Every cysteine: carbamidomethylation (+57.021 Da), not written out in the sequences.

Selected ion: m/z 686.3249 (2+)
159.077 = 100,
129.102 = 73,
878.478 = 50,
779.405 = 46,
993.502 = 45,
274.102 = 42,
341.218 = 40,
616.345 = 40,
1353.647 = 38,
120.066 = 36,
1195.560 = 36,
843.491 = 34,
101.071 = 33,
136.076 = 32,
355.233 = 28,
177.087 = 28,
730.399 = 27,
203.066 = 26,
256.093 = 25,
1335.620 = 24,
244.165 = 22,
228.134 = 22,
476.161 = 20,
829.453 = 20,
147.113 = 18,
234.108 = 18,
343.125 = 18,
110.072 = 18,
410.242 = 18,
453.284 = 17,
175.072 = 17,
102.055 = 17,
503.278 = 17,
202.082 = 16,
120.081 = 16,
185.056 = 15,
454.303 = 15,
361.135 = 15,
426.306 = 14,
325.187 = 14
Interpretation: KGPGLYYVDSDGT
Est. probability: 99%
Competing matches: none in contention
Modified residues: none; Error: -0.1 ppm; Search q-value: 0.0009; Source protein: Proteasome subunit beta (NEMVEDRAFT_v1g173323, A7SQV3); Location: 181-193; Species: Nematostella vectensis; Neutral mass: 1370.635 Da; Order not shown by the fragments: K1-L5, S10-D11
Interpreted peaks:
| m/z | ion |
|---|---|
| 120.066 | y1 |
| 177.087 | y2 |
| 453.284 | b5 |
| 616.345 | b6 |
| 779.405 | b7 |
| 878.478 | b8 |
| 993.502 | b9 |
| 1195.560 | b11 |
| 102.055 | y1-H2O |
| 159.077 | y2-H2O |
| 274.102 | y3-H2O |
| 361.135 | y4-H2O |
| 476.161 | y5-H2O |
| 175.072 | internal DS-CO |
| 185.056 | internal DS-H2O |
| 203.066 | internal DS |
| 325.187 | internal GPGL |
| 136.076 | imm Y |

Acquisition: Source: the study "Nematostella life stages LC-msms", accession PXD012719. The origin of the sample is Nematostella vectensis. The digestion used trypsin. Mass spectrometer: Q Exactive. Charge deconvolution was applied to those fragments whose charge was readable.